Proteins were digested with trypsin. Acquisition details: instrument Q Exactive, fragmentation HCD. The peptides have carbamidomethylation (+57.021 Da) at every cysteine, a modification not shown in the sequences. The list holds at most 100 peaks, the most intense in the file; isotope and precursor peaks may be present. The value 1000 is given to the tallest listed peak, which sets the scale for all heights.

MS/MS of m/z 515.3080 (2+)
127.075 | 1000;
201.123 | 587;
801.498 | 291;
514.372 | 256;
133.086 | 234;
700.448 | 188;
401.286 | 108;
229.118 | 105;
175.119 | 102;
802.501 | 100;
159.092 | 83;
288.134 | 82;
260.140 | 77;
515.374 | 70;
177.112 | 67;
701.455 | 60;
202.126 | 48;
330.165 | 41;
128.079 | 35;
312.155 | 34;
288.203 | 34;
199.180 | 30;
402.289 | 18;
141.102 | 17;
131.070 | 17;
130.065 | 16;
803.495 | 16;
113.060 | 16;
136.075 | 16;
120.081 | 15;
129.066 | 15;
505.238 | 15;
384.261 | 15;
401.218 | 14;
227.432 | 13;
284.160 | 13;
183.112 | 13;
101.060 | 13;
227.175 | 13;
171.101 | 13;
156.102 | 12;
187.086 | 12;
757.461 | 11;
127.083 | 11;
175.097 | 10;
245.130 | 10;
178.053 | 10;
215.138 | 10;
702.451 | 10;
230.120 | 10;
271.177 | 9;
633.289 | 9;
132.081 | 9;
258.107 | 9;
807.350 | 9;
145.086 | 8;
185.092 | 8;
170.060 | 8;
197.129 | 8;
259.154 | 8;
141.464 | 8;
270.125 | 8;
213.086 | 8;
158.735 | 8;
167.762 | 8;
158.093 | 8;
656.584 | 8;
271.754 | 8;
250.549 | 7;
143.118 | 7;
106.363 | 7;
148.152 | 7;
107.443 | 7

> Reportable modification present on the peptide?
No, none to report.

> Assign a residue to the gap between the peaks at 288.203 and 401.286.
The separation is 113.083, consistent with leucine or isoleucine (L/I) at residue mass 113.084.

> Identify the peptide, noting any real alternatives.
DITWLLLR (very strong)

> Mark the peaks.
175.12: y1, 288.20: y2, 401.29: y3, 700.45: y5, 801.50: y6, 229.12: b2, 330.17: b3, 158.09: y1-NH3, 271.18: y2-NH3, 384.26: y3-NH3, 312.16: b3-H2O, 201.12: a2, 197.13: internal-IT-H2O, 199.18: internal-LL-CO, 215.14: internal-IT, 227.18: internal-LL, 260.14: internal-TW-CO, 270.13: internal-TW-H2O, 288.13: internal-TW, 401.22: internal-ITW, 159.09: Imm-W, 202.13: a2 isotope, 230.12: b2 isotope, 402.29: y3 isotope, 701.46: y5 isotope, 802.50: y6 isotope

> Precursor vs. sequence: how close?
m/z (calc) = 515.3082; error = -0.4 ppm.